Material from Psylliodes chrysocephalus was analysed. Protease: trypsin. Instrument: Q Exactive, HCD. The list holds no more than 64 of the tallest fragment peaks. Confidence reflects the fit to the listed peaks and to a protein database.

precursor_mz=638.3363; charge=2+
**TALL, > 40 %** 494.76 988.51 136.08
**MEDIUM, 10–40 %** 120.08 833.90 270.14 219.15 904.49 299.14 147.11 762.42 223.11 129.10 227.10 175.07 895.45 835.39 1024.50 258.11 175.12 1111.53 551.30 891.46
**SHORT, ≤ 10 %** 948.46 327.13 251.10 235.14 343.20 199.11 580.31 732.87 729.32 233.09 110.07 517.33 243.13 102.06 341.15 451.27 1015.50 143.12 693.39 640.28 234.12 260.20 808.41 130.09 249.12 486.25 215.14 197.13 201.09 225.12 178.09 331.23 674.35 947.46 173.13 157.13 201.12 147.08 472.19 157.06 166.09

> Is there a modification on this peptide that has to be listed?
The answer is no.

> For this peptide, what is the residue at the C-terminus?
Lysine (K).

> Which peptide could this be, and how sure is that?
SSLPENMSVAIK 99%

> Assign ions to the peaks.
147.11 → y1 +K
260.20 → y2 +I
331.23 → y3 +A
517.33 → y5 +SV
762.42 → y7 +NM
891.46 → y8 +E
988.51 → y9 +P
494.76 → y9++
551.30 → y10++ +L
175.07 → b2 +SS
129.10 → y1-H2O
130.09 → y1-NH3
486.25 → y9-NH3++
157.06 → b2-H2O
270.14 → b3-H2O
147.08 → a2
341.15 → int. PEN
472.19 → int. PENM
102.06 → E immonium
Probable second peptide in the scan: YSESDIEYLR [z=2] - y1 175.12, b2 251.10, y3 451.27, y4 580.31, y5 693.39, y6 808.41, y7 895.45, y8 1024.50, y9 1111.53